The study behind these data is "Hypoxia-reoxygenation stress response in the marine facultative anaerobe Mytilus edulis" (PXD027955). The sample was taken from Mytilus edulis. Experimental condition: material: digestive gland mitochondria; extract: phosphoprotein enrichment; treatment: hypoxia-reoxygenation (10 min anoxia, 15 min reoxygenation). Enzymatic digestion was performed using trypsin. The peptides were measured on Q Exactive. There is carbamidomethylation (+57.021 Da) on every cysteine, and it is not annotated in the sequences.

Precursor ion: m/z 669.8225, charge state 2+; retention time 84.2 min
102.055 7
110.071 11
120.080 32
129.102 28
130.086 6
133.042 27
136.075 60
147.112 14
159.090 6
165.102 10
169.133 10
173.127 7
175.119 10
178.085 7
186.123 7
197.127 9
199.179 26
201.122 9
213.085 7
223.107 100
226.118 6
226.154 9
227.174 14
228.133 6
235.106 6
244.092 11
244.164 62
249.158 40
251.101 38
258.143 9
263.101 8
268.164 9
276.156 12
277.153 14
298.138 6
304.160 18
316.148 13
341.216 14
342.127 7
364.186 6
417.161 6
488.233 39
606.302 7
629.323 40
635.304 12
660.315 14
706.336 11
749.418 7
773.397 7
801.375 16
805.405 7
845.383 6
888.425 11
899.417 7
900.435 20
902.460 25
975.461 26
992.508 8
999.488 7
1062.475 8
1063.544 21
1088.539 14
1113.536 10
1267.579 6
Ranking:
1. SYLSDISVDDPK (near certain)
PTMs: none; Chemical formula: C58H91N13O23; Calculated mass: 1337.6351 Da; Backbone bonds with an ion: 7 of 11; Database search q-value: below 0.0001; Neutral mass: 1337.630 Da; Order taken from the database: S1-Y2, S7-D10
Ion assignments:
| m/z | ion |
|---|---|
| 129.102 | y1-H2O |
| 130.086 | y1-NH3 |
| 136.075 | imm. Y |
| 147.112 | y1 |
| 223.107 | a2 |
| 226.154 | y2-H2O |
| 244.164 | y2 |
| 251.101 | b2 |
| 298.138 | internal LSD-H2O |
| 316.148 | internal LSD |
| 364.186 | b3 |
| 417.161 | internal SVDD |
| 488.233 | y9^2 |
| 660.315 | y6 |
| 773.397 | y7 |
| 888.425 | y8 |
| 975.461 | y9 |
| 1088.539 | y10 |